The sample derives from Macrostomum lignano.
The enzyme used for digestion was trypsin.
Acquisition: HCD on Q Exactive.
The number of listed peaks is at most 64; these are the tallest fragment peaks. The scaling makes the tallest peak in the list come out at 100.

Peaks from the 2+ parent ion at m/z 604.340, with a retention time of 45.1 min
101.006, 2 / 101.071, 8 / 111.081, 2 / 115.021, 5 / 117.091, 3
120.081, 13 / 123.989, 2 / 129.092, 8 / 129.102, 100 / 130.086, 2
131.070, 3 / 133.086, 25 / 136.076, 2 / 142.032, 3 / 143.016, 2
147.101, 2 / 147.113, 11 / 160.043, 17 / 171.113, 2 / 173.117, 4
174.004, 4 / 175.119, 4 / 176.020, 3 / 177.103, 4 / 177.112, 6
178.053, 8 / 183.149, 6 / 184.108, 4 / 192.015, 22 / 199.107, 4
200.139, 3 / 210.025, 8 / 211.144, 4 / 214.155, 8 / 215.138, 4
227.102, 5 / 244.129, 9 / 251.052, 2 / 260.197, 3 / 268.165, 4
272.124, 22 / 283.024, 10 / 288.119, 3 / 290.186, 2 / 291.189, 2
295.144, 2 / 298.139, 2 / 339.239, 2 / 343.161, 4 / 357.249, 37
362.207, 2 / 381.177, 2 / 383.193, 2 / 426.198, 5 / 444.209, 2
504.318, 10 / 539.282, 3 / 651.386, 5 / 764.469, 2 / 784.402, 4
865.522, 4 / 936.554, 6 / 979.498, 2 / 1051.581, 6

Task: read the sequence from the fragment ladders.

The precursor at m/z 604.340, charge 2+, has a neutral mass of 1206.665 Da.

y ions in order from the C-terminus, measured from water plus a proton (19.018):
y1 147.113: +128.095 = K
y2 260.197: +113.084 = L/I
y3 357.249: +97.052 = P
y4 504.318: +147.069 = F
y5 651.386: +147.068 = F
y6 764.469: +113.083 = L/I
y7 865.522: +101.053 = T
y8 936.554: +71.032 = A
y9 1051.581: +115.027 = D
Final y -> MH+: 156.09 = V with the terminal +57.02

For the b series, read from the N-terminus and start from a proton (1.007):
b2 272.124: +271.117 = a gap consistent with D + R
b3 343.161: +71.037 = A
b4 444.209: +101.048 = T

Assigned peptide (+57.02)-VDATLFFPLK, theoretical mass 1206.665 Da. Telling L from I takes more than these masses.

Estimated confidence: 90%
Matched peaks: a1 129.102, y3 357.249, b2 272.124, F immonium 120.081, y1 147.113, y4 504.318, a2 244.129, PL-CO internal 183.149, y9 1051.581, y8 936.554, b4-H2O 426.198, y5 651.386, PL internal 211.144, b3 343.161, TL internal 215.138, y7 865.522, y2 260.197, b5-H2O 539.282, DAT internal 288.119, y3-H2O 339.239, y1-NH3 130.086, TLF internal 362.207, y6 764.469, b4 444.209, FF internal 295.144